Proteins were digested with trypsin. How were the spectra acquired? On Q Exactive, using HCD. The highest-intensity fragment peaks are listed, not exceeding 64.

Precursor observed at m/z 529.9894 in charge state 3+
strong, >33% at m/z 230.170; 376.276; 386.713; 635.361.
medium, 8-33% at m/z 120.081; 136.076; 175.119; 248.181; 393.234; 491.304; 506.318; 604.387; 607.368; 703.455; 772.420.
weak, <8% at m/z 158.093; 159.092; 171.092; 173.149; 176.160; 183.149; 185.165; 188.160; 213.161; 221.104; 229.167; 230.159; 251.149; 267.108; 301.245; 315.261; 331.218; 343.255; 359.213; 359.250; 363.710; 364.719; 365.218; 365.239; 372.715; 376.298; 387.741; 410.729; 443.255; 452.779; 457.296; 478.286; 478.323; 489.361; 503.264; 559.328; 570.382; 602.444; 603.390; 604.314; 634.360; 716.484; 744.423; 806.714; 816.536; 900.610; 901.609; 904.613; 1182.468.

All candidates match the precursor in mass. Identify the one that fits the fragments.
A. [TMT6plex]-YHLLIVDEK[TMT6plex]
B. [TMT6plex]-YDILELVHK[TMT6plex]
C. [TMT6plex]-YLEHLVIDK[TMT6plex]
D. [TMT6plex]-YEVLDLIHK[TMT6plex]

The answer is C. The matched b and y ions number 2 for A, 2 for B, 11 for C and 2 for D.

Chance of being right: 99%
Fragment ions:
m/z 635.361: b3
m/z 386.713: b4++
m/z 376.276: y1
m/z 230.170: cleaved tag
m/z 604.387: y3
m/z 491.304: y2
m/z 772.420: b4
m/z 703.455: y4
m/z 506.318: b2
m/z 393.234: b1
m/z 607.368: a3
m/z 136.076: imm(Y)
m/z 744.423: a4
m/z 365.239: a1
m/z 443.255: b5++
m/z 185.165: internal-LV-CO
m/z 478.323: a2
m/z 816.536: y5
m/z 359.250: y1-NH3
m/z 213.161: internal-LV
m/z 267.108: internal-EH
m/z 251.149: internal-HL